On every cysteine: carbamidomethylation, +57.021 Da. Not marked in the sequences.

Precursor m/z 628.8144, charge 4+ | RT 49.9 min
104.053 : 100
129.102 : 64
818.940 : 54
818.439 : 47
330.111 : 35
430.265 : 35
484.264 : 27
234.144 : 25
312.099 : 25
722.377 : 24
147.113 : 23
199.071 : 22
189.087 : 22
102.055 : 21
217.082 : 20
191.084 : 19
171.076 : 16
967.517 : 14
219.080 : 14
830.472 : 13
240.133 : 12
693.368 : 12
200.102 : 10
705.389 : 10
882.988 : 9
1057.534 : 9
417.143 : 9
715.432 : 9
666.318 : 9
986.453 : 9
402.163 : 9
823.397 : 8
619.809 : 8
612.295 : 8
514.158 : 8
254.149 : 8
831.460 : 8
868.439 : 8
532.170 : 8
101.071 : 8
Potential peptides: {"ESMSDAQKPEGGSIKHDVSVPVSK": "90%"}
PTMs: none
Calculated monoisotopic mass: 2511.2275 Da
Precursor error: +0.4 ppm
Share of listed intensity explained: 80%
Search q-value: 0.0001
Precursor neutral mass: 2511.228 Da
Stretches of unproven order: E1-S2, D5-K8, P9-E10, G11-K15, H16-D17, V18-V20, P21-V22
Marked peaks:
ion	m/z
y1	147.113
y2	234.144
y4	430.265
y7	715.432
y9	967.517
y9^2	484.264
y14^2	705.389
y16^2	818.439
y20^3	693.368
y21^3	722.377
b2	217.082
y1-H2O	129.102
b2-H2O	199.071
b3-H2O	330.111
b4-H2O	417.143
b5-H2O	532.170
a1	102.055
a2	189.087
internal-SM-CO	191.084
internal-AQ	200.102
internal-SM	219.080
internal-SDAQ	402.163
immonium Q	101.071
immonium M	104.053
y16^2 13C	818.940

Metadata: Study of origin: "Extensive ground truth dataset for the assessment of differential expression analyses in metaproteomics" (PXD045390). The proteins had been digested by trypsin. How were the spectra acquired? On Orbitrap Exploris 480, using HCD.